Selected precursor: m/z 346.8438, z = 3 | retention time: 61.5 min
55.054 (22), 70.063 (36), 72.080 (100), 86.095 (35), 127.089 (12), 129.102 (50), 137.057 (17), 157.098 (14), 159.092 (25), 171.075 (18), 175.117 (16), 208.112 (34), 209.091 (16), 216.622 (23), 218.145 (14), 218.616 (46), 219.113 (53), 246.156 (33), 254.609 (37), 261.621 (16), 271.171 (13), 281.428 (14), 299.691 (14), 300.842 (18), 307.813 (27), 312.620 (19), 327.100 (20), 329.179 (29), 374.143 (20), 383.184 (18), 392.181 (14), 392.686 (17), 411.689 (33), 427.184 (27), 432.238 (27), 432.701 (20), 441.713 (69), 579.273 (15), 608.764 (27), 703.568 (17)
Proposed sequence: GVVVDVWAR with a potassium ion in place of a proton (+37.956 Da); the site is not settled [90%]
From protein: Gas vesicle protein A (gvpA, P23761)
Residues: 20-28
Protein's organism: Haloferax mediterranei
Neutral mass: 1037.510 Da
Annotation: 72.080: Imm-V | 441.713: y7++ | 129.102: a2+ | 208.112: y3-NH3++ | 246.156: y2+ | 432.238: y3+ | 159.092: Imm-W | 216.622: y3++ | 175.117: y1+ | 157.098: b2+ | 392.181: y6++

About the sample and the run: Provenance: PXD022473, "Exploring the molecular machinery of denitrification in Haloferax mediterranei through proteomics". Sample species: Haloferax mediterranei ATCC 33500. Recorded for this sample: strain: R-4 (ATCC 33500); material: membrane fraction (detergent micelles); genotype: wild type; treatment: anaerobic with 50 mM nitrate (denitrifying); time: 6 days anaerobic incubation; medium: 20% salt water with 0.5% yeast extract; extract: Triton X-100 solubilised membrane proteins; method: reversed-phase peptide LC, positive ESI QTOF, Auto MS/MS. The sample was digested using trypsin. Method used for fragmentation: CID.